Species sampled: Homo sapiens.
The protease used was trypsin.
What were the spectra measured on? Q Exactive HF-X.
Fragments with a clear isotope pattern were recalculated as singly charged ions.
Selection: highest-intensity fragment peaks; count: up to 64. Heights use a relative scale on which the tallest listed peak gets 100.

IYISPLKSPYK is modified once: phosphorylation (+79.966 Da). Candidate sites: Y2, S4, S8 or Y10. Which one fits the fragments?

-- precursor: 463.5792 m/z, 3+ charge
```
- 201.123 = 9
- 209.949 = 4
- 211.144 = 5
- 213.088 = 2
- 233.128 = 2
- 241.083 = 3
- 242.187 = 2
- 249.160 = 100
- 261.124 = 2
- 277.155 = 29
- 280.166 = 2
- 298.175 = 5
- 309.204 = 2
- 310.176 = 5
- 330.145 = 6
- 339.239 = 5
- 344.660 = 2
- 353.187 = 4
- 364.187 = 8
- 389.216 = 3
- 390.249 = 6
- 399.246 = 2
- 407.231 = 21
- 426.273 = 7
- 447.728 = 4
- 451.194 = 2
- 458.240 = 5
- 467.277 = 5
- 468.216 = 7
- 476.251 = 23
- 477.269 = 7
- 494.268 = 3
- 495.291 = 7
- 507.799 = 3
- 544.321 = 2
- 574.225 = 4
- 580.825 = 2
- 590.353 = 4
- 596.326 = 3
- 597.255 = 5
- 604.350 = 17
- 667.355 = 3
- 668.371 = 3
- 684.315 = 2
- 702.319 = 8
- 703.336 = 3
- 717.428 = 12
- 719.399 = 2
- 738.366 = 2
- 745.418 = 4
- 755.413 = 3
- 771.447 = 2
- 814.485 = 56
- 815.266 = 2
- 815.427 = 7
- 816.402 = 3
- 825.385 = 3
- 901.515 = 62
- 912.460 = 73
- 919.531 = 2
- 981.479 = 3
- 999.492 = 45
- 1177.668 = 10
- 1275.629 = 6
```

y2 at 310.176 and y3 at 407.231 can be explained by S8 but not by Y10. For b4 at 477.269, y5 at 702.319 and y7 at 912.460, S8 gives a match and placement on S4 gives none. Ion evidence (b2 at 277.155, y7 at 912.460 and y8 at 999.492) fits S8, not Y2. The peptide is IYISPLKS(ph)PYK, with the modification on S8.

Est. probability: 99%
Assignments: 249.160 a2; 912.460 y7; 901.515 y8-H3PO4; 814.485 y7-H3PO4; 999.492 y8; 277.155 b2; 476.251 y4-H3PO4; 407.231 y3; 604.350 y5-H3PO4; 717.428 y6-H3PO4; 1177.668 y10-H3PO4; 201.123 IS internal; 702.319 y5; 364.187 YIS internal; 426.273 SPLK internal; 477.269 b4; 1275.629 y10; 339.239 PLK internal; 211.144 PL internal; 298.175 ISP internal; 310.176 y2; 447.728 y7-H2O^2; 574.225 y4; 507.799 y9-H3PO4^2; 981.479 y8-H2O; 389.216 y3-H2O; 233.128 PY-CO internal; 280.166 ISP-H2O internal; 242.187 LK internal; 684.315 y5-H2O; 261.124 PY internal; 399.246 b7-H2O^2